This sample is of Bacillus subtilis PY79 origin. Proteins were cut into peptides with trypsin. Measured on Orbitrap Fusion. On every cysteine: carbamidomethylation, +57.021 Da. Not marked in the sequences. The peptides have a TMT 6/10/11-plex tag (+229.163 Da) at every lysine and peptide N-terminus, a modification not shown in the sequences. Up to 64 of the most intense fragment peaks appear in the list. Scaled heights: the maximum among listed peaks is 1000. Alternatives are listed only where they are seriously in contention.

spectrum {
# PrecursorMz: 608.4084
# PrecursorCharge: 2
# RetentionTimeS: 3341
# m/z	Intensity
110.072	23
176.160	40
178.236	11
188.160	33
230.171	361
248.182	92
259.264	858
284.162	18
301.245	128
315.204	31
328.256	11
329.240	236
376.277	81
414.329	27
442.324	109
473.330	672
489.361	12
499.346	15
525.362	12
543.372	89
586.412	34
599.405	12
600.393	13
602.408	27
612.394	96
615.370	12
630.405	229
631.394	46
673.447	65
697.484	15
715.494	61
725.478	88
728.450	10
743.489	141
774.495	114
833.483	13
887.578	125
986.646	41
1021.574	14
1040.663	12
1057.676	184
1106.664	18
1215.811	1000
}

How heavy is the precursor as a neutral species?
1214.802 Da; that is (m/z − 1.00728) times 2.

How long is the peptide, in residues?
7 residues.

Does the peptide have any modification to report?
No, there is none to report.

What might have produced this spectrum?
- VITSIPK (99%)

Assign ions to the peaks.
230.171 (intact tag) | 301.245 (a1) | 329.240 (b1) | 376.277 (y1) | 414.329 (a2) | 442.324 (b2) | 473.330 (y2) | 525.362 (b3-H2O) | 543.372 (b3) | 586.412 (y3) | 599.405 (precursor-H2O 2+) | 602.408 (a4) | 612.394 (b4-H2O) | 630.405 (b4) | 673.447 (y4) | 715.494 (a5) | 725.478 (b5-H2O) | 743.489 (b5) | 774.495 (y5) | 887.578 (y6) | 1215.811 (precursor)

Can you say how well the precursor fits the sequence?
Expected m/z 608.4075; deviation +1.5 ppm.

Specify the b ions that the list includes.
b1, b2, b3, b4 and b5.

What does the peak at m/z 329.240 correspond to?
That's b1 at m/z 329.240, in other words the first residue (V), charge 1+.

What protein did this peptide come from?
Putative phosphatase YxeH (yxeH, P54947), residues 165 to 171.